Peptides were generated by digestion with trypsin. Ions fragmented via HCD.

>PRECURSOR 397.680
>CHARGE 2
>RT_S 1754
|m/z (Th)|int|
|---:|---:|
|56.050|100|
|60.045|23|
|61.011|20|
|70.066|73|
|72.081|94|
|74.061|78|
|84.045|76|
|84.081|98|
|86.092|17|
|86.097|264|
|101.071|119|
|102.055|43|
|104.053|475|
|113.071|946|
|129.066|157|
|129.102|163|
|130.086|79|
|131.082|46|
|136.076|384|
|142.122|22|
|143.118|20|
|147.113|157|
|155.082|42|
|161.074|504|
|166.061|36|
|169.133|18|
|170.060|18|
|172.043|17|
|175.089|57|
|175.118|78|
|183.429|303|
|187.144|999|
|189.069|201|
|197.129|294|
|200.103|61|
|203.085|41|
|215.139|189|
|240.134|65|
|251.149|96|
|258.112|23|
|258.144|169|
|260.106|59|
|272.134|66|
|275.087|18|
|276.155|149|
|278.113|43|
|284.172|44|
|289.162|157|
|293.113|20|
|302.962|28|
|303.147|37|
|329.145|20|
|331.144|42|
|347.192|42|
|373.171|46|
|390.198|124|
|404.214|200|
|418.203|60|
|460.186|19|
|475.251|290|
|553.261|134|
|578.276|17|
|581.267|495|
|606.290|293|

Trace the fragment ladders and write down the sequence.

Given a precursor m/z of 397.680 and a charge of 2+, the neutral mass equals 793.345 Da.

y ions read from the C-terminal end; the starting point is water plus a proton (19.018):
y1 147.113: +128.095 = K
y2 276.155: +129.042 = E
y3 347.192: +71.037 = A
y4 404.214: +57.022 = G
y5 475.251: +71.037 = A
y6 606.290: +131.039 = M
Subtracting the last y ion from MH+: 188.06 = a gap consistent with G + M, or S + T

Combined: {188.06}MAGAEK. These steps give only the mass of each gap.

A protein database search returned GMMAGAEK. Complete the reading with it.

188.06: GM, 188.062 by calculation
Peptide mass: 793.346 Da (calculated).

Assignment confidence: 99%
Fragment assignments: 161.074 [a2] | 104.053 [Imm-M] | 606.290 [y6] | 475.251 [y5] | 189.069 [b2] | 404.214 [y4] | 258.144 [y2-18] | 129.102 [y1-18] | 147.113 [y1] | 276.155 [y2] | 84.081 [Imm-K-17] | 130.086 [y1-17] | 84.045 [Imm-E-18] | 200.103 [internal-AGA] | 260.106 [internal-MAG] | 102.055 [Imm-E] | 347.192 [y3] | 331.144 [internal-MAGA] | 329.145 [internal-AGAE]